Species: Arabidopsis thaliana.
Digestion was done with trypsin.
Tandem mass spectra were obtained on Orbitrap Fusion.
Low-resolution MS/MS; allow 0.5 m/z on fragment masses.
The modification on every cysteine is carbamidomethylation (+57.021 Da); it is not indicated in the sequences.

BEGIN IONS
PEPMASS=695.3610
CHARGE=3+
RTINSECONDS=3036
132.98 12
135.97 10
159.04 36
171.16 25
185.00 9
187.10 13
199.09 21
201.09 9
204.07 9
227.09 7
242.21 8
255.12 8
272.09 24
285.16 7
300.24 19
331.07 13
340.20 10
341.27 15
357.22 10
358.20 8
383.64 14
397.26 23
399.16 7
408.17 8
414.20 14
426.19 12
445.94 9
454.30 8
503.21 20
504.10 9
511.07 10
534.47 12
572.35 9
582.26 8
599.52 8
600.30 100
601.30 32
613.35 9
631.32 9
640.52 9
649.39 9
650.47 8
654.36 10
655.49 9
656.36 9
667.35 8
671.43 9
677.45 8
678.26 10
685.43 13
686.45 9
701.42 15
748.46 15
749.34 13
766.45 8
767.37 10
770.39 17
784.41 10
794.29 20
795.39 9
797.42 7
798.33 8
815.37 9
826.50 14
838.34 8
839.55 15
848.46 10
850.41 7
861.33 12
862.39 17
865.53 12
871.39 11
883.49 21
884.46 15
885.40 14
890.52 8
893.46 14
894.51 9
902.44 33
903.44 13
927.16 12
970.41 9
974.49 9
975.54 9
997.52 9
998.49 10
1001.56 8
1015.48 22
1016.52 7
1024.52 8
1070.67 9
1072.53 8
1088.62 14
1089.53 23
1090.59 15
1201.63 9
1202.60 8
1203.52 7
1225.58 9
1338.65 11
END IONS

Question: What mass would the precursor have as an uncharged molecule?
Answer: The value is 2083.061 Da, the product of (m/z − 1.00728) and 3.

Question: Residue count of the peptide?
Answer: 19 amino acid residues.

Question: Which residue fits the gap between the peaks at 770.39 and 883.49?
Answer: The residue mass of leucine or isoleucine (L/I) is 113.08, which matches the gap of 113.10.

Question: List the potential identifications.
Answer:
- VVSQDLQLWLSNTPPSDGK	high

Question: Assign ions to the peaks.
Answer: 159.04 (imm. W) | 171.16 (a2) | 187.10 (y2-NH3) | 199.09 (b2) | 204.07 (y2) | 408.17 (y8^2) | 414.20 (b4) | 503.21 (y5) | 504.10 (y5+i) | 582.26 (y6-H2O) | 600.30 (y6) | 701.42 (y7) | 770.39 (b7) | 797.42 (y8-H2O) | 798.33 (y8-NH3) | 815.37 (y8) | 883.49 (b8) | 884.46 (b8+i) | 902.44 (y9) | 903.44 (y9+i) | 998.49 (y10-NH3) | 1015.48 (y10) | 1016.52 (y10+i) | 1201.63 (y11) | 1202.60 (y11+i)

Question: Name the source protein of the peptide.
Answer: (thale cress) hypothetical protein (AT9943_LOCUS11870, A0A7G2ES73), residues 334 to 352; number of other genes with the same peptide: 1.

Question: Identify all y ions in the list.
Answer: y2, y5, y6, y7, y8, y9, y10 and y11.

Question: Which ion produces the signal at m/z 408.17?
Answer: m/z 408.17 is identified as y8^2, representing the last 8 residues (NTPPSDGK), charge 2+.

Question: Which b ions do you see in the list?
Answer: b2, b4, b7 and b8.